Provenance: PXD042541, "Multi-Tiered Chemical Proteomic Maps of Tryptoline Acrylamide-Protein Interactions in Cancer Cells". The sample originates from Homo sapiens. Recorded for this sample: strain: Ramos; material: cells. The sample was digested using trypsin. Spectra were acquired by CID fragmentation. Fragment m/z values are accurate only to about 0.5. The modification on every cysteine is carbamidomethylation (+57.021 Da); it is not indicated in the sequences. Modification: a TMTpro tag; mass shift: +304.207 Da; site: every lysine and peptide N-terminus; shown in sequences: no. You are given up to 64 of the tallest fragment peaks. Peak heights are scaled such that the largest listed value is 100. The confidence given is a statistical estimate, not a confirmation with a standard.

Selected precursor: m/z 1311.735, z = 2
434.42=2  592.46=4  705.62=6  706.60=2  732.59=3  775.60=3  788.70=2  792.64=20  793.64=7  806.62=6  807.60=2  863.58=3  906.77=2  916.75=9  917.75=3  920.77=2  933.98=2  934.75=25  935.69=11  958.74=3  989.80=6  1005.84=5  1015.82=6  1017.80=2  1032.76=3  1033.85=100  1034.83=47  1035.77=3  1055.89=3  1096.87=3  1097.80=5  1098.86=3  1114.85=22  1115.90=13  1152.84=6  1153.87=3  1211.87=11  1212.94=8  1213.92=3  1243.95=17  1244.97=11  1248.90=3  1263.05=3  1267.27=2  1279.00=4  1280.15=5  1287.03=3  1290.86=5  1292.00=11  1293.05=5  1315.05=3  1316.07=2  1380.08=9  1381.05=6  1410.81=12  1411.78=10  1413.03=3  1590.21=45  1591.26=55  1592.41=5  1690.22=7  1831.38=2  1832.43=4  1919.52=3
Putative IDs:
  EGTLTQVPLAPPPPGAPPSPAPAR | confident, 99%
Mods: only the fixed ones; Share of listed intensity explained: 84%; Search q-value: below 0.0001; Protein match: Protein PRRC2A (PRRC2A, P48634); Position in protein: 1129-1152; Organism: Homo sapiens; Neutral mass: 2621.455 Da
Peak annotations: 792.64 y8, 863.58 y9 +A, 920.77 y10 +G, 1017.80 y11 +P, 1114.85 y12 +P, 1211.87 y13 +P, 1380.08 y15 +AP, 1590.21 y17 +PL, 434.42 b1 +E, 592.46 b3 +GT, 705.62 b4 +L, 806.62 b5 +T, 934.75 b6 +Q, 1033.85 b7 +V, 1243.95 b9 +PL, 1315.05 b10 +A, 1831.38 b16, 775.60 y8-NH3, 1096.87 y12-H2O, 1097.80 y12-NH3, 1290.86 y14-H2O, 1292.00 y14-NH3, 788.70 b5-H2O, 916.75 b6-H2O, 1015.82 b7-H2O, 906.77 a6, 1005.84 a7, 1287.03 a10, 706.60 b4 iso1, 793.64 y8 iso1, 807.60 b5 iso1, 935.69 b6 iso1, 1034.83 b7 iso1, 1098.86 y12-NH3 iso1, 1115.90 y12 iso1, 1212.94 y13 iso1, 1244.97 b9 iso1, 1293.05 y14-NH3 iso1, 1316.07 b10 iso1, 1381.05 y15 iso1, 1591.26 y17 iso1